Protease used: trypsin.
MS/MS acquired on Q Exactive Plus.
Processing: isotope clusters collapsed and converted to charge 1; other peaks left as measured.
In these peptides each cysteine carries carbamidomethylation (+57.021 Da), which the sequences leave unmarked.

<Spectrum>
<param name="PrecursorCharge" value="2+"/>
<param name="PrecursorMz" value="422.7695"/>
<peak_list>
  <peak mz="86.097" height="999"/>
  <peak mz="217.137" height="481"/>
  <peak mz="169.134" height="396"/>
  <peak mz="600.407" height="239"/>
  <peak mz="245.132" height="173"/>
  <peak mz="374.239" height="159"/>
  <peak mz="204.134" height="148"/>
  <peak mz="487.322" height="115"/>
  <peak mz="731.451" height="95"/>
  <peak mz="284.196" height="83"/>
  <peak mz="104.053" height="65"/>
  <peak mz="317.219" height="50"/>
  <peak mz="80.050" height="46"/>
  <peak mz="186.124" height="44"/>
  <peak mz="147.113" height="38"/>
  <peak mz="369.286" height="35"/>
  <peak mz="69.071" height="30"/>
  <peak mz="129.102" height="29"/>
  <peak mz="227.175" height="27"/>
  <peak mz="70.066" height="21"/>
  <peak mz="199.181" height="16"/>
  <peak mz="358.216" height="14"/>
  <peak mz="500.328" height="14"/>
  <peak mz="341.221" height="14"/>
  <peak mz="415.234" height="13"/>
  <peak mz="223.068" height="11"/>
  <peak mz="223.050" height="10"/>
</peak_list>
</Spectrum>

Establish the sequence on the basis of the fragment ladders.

The neutral mass is 843.524 Da for the 2+ precursor at m/z 422.7695.

y ladder from the C-terminus, baseline water + proton = 19.018:
y1 147.113: +128.095 = K
y2 204.134: +57.021 = G
y3 317.219: +113.085 = L/I
y4 374.239: +57.020 = G
y5 487.322: +113.083 = L/I
y6 600.407: +113.085 = L/I
y7 731.451: +131.044 = M
The last y ion falls 113.08 short of MH+, which corresponds to L/I

Reading from the N-terminal end, the b series starts at a proton (1.007):
b2 245.132: +244.125 = a gap that could be F + P, or L/I + M
b3 358.216: +113.084 = L/I

Assigned peptide IMLLGLGK, theoretical mass 843.525 Da. The steps do not tell L from I, so the letters chosen there are not shown by the ladders.

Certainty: 0.99
Assigned peaks: 86.097 immonium L/I | 104.053 immonium M | 129.102 y1-H2O | 147.113 y1 | 186.124 y2-H2O | 199.181 int. LL-CO | 204.134 y2 | 217.137 a2 | 227.175 int. LL | 245.132 b2 | 284.196 int. LLG | 317.219 y3 | 341.221 int. LGLG | 358.216 b3 | 374.239 y4 | 415.234 int. MLLG | 487.322 y5 | 600.407 y6 | 731.451 y7